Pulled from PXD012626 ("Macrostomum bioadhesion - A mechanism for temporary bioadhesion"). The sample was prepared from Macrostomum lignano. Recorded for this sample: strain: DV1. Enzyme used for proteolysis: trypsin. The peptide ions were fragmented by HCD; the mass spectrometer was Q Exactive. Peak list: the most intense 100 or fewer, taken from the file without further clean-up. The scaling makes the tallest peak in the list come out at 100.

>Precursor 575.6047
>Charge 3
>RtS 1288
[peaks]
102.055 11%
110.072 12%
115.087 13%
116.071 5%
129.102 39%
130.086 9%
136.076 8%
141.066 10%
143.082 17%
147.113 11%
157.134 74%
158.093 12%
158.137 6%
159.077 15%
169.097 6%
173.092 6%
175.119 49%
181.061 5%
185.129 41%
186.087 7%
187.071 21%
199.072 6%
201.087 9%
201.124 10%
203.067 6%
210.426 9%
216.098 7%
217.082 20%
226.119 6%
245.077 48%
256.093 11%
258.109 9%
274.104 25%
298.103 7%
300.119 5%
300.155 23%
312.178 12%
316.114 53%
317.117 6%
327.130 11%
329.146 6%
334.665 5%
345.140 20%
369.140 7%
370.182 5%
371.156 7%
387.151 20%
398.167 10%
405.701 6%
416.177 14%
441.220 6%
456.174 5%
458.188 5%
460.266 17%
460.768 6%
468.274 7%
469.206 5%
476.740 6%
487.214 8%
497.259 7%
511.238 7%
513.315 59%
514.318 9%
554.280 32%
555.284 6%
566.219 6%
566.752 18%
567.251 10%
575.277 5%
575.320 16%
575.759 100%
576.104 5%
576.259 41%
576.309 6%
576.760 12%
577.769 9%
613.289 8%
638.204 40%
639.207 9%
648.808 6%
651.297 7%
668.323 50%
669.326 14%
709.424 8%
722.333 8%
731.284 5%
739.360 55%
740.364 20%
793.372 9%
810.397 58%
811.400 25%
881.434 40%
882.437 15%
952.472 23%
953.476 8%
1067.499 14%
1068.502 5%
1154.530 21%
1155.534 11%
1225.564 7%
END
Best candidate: LADEAASDAAAANGGQHR (secure, 99%)
Molecular formula: C68H109N25O28; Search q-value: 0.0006; Stretches of unproven order: L1-A2, G15-Q16
What each peak is: 102.055: imm. E; 110.072: imm. H; 115.087: internal AA-CO; 141.066: internal AS-H2O; 143.082: internal AA; 157.134: a2; 158.093: y1-NH3; 158.137: a2 isotope; 159.077: internal AS; 173.092: internal EA-CO; 175.119: y1; 185.129: b2; 186.087: internal AN; 187.071: internal AD; 201.087: internal EA; 203.067: internal SD; 217.082: internal DE-CO; 245.077: internal DE; 256.093: internal ASD-H2O; 258.109: internal DAA; 274.104: internal ASD; 298.103: internal ADE-H2O; 300.155: b3; 312.178: y2; 316.114: internal ADE; 317.117: internal ADE isotope; 329.146: internal DAAA; 334.665: y6(2+); 345.140: internal AASD; 370.182: y7(2+); 387.151: internal ADEA; 405.701: y8(2+); 441.220: y9(2+); 476.740: y10(2+); 497.259: y4; 554.280: y5; 555.284: y5 isotope; 613.289: y13(2+); 648.808: y14(2+); 651.297: y6-NH3; 668.323: y6; 669.326: y6 isotope; 722.333: y7-NH3; 739.360: y7; 740.364: y7 isotope; 793.372: y8-NH3; 810.397: y8; 811.400: y8 isotope; 881.434: y9; 882.437: y9 isotope; 952.472: y10; 953.476: y10 isotope; 1067.499: y11; 1068.502: y11 isotope; 1154.530: y12; 1155.534: y12 isotope; 1225.564: y13